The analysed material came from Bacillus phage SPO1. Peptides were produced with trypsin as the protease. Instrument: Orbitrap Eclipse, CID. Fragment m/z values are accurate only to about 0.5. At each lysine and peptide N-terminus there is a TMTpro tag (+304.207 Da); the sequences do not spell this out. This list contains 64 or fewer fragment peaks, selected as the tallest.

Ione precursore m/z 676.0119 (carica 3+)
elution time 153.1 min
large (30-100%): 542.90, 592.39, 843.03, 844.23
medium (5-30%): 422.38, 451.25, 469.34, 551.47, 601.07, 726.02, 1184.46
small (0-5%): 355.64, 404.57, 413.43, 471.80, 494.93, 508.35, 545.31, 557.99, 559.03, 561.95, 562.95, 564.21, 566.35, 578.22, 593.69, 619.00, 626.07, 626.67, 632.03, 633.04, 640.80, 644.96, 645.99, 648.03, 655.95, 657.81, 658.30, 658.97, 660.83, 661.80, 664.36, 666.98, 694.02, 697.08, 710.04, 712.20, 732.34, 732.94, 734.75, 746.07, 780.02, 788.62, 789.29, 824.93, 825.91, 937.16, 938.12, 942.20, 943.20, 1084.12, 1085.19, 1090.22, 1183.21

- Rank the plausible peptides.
  VQEFEFVPTSGYYR
Confidence: 99%
Other candidates: -

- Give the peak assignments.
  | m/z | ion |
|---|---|
| 422.38 | y7^2 |
| 469.34 | b5^2 |
| 542.90 | b6^2 |
| 557.99 | y4 |
| 592.39 | b7^2 |
| 601.07 | y10-NH3^2 or y10-H2O^2 |
| 644.96 | y5 |
| 843.03 | y7 |
| 937.16 | b5 |
| 938.12 | b5 isotope |
| 942.20 | y8 |
| 1084.12 | b6 |
| 1085.19 | b6 isotope |
| 1183.21 | b7 |

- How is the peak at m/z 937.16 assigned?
  For m/z 937.16, the assignment is b5: the first 5 residues (VQEFE), charge 1+.

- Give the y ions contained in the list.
  y4, y5, y7 and y8.

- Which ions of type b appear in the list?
  b5, b6 and b7.